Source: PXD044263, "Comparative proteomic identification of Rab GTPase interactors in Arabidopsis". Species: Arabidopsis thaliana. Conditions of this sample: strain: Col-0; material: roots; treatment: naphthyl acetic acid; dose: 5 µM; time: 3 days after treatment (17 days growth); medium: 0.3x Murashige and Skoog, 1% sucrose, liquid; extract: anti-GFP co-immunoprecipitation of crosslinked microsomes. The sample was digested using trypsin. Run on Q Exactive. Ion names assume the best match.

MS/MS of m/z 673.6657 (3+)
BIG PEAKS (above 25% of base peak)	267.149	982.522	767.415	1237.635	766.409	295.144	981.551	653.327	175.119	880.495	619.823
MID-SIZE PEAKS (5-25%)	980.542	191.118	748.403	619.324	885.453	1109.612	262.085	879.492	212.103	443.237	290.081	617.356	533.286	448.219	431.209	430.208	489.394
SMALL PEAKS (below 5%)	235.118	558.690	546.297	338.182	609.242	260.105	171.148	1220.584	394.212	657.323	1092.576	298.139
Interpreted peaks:
- 175.119: y1 +R
- 617.356: y5
- 748.403: y6 +M
- 885.453: y7 +H
- 443.237: y7²⁺
- 982.522: y8 +P
- 1237.635: y11 +PGT
- 619.324: y11²⁺
- 295.144: b2 +FF
- 394.212: b3 +V
- 533.286: y9-H2O²⁺
- 267.149: a2
- 235.118: internal PH
- 260.105: internal VC[+57.0215]
- 262.085: internal C[+57.0215]E-CO
- 290.081: internal C[+57.0215]E
- 619.823: y11²⁺ iso1
Match: FFVVC[+57.0215]EPGTPHMESLLR - confident
Mods: carbamidomethylation on C5 | Error: -0.1 ppm | Explained intensity: 55% | Cleavages seen: 8 of 16 | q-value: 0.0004 | Protein's organism: Arabidopsis thaliana | Neutral mass: 2017.975 Da